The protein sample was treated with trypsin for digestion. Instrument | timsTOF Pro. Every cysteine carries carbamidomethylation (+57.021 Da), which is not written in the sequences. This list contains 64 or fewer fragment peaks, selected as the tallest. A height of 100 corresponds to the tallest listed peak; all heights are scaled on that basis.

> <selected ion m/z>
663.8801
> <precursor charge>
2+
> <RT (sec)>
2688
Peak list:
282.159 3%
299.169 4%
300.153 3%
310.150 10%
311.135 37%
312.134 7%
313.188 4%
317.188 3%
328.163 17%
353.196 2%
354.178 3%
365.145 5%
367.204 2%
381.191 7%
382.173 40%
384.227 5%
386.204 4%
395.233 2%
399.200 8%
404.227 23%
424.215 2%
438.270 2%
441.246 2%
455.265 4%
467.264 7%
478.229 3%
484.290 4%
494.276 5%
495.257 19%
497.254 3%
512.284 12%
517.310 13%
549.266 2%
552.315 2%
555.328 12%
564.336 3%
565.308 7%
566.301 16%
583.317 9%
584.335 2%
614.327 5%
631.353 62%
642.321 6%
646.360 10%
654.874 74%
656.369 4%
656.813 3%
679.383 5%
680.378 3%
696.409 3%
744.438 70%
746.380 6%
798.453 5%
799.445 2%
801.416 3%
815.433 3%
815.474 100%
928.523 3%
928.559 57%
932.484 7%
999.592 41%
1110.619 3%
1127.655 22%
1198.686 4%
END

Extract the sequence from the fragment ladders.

The precursor m/z of 663.8801 at charge 2+ translates to a neutral mass of 1325.746 Da.

The y ladder begins at 19.018 (water plus a proton) and is read from the C-terminus:
y? 317.188: +298.170 = an unread stretch
y? 404.227: +87.039 = S
y? 517.310: +113.083 = L/I
y? 631.353: +114.043 = N
y? 744.438: +113.085 = L/I
y? 815.474: +71.036 = A
y? 928.559: +113.085 = L/I
y? 999.592: +71.033 = A
y? 1127.655: +128.063 = Q
y? 1198.686: +71.031 = A
End of the y ladder to MH+: 128.07 = Q

b series, read from the N-terminus, beginning at a proton (1.007):
b? 328.163: +327.156 = an unread stretch
b? 399.200: +71.037 = A
b? 512.284: +113.084 = L/I
b? 583.317: +71.033 = A
b? 696.409: +113.092 = L/I

Reading, N- to C-terminus: QAQALALNLS[298.170] (unresolved stretches are given as masses). Read L as L or I.

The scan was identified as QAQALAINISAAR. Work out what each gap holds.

AAR accounts for the 298.170 gap (calc. 298.175).
Its calculated mass is 1325.742 Da, and the precursor gives 1325.746.

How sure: firm
Identified fragments:
y3+: 317.188
y4+: 404.227
y5+: 517.310
y6+: 631.353
y7+: 744.438
y8+: 815.474
y9+: 928.559
y10+: 999.592
y11+: 1127.655
y11++: 564.336
y12+: 1198.686
b3+: 328.163
b4+: 399.200
b5+: 512.284
b6+: 583.317
b7+: 696.409
y6-NH3+: 614.327
y8-NH3+: 798.453
y11-NH3+: 1110.619
y11-H2O++: 555.328
b3-H2O+: 310.150
b3-NH3+: 311.135
b4-H2O+: 381.191
b4-NH3+: 382.173
b5-H2O+: 494.276
b5-NH3+: 495.257
b6-H2O+: 565.308
b6-NH3+: 566.301
b7-NH3+: 679.383
a5+: 484.290
p-H2O++: 654.874
int QAL: 313.188
int AQAL: 384.227
int NISA: 386.204